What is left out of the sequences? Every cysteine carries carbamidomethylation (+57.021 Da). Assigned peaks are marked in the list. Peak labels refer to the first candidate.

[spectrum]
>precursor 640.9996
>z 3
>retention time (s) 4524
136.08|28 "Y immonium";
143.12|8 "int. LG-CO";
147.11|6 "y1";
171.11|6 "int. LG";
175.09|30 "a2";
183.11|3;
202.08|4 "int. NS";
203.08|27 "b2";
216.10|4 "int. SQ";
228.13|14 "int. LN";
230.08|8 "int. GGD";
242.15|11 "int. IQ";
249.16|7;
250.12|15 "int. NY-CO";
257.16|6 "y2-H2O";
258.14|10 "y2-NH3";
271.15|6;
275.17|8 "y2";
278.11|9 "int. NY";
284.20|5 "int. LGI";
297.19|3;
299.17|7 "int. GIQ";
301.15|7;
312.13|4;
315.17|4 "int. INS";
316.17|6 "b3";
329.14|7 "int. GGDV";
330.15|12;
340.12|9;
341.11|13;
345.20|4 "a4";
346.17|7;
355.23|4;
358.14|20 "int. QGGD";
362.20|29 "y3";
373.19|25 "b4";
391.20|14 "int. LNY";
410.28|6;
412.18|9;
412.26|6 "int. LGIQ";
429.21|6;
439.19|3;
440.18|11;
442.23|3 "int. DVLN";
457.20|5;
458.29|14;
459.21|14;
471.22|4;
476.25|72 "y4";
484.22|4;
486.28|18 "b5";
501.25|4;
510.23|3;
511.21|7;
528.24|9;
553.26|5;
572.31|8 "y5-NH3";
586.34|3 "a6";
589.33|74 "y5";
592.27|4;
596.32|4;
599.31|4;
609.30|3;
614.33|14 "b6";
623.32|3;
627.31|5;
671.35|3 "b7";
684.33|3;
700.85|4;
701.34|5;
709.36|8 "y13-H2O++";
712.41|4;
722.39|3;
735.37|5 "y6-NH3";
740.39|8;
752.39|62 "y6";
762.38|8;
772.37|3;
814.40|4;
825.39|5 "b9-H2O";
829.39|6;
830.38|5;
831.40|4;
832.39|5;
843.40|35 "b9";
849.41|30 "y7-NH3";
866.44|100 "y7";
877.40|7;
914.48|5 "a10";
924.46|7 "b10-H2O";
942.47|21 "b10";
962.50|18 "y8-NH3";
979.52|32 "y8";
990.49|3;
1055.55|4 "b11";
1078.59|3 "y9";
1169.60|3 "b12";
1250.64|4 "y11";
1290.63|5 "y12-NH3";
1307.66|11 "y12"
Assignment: AMLGIQGGDVLNYINSQK (0.99)
PTMs: none
Molecular formula: C83H137N23O27S
Calculated monoisotopic mass: 1919.9775 Da
Mass error: -0.3 ppm
Bond coverage: 15 of 17
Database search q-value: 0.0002
Protein: Probable periplasmic serine endoprotease DegP-like (htrA, D8DWJ3)
Species: Segatella baroniae
Order not fixed by the main ion series: A1-M2, G8-D9

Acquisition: Sample species: Segatella baroniae B14. Sample conditions: strain: B14; material: cells; medium: M2-B. Cleavage enzyme: trypsin. Which instrument and fragmentation? Q Exactive HF and HCD.